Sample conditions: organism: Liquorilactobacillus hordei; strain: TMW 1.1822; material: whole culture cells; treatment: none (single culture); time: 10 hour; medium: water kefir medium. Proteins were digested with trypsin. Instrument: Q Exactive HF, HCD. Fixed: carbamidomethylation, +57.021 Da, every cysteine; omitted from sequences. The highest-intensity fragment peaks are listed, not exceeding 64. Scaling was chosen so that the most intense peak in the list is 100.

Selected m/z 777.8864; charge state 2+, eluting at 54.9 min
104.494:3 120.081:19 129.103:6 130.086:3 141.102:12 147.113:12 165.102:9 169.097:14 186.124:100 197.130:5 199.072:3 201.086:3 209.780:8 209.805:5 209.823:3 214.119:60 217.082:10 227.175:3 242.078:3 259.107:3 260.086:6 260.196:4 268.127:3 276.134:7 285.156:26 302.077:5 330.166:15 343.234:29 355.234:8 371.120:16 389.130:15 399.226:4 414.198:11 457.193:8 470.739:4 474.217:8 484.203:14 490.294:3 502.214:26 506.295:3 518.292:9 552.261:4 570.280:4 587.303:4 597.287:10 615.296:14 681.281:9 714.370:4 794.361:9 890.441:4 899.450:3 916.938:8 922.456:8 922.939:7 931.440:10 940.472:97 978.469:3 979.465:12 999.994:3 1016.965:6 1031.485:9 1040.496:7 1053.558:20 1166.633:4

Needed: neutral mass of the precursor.
1553.758 Da, i.e. (m/z − 1.00728) × 2.

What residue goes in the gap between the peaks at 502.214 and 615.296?
The residue mass of leucine or isoleucine (L/I) is 113.084, which matches the gap of 113.082.

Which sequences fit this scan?
GDSELLPESHTEIK - 99%

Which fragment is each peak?
940.472	y(8)+
502.214	b(5)+
1053.558	y(9)+
371.120	b(4)-H2O+
330.166	int SEL
389.130	b(4)+
484.203	b(5)-H2O+
615.296	b(6)+
147.113	y(1)+
597.287	b(6)-H2O+
681.281	int PESHTE
922.456	y(8)-H2O+
474.217	a(5)+
129.103	y(1)-H2O+
260.086	b(3)+
470.739	y(8)++
1166.633	y(10)+
260.196	y(2)+
587.303	a(6)+
714.370	y(6)+
490.294	y(4)+
242.078	b(3)-H2O+
130.086	y(1)-NH3+

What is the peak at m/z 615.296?
m/z 615.296 represents b(6)+, namely the first 6 residues (GDSELL), charge 1+.

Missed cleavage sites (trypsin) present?
No missed sites.

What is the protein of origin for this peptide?
Histidine phosphatase family protein (BSQ49_07400, A0A3S6QPT7, Liquorilactobacillus hordei), residues 25 to 38.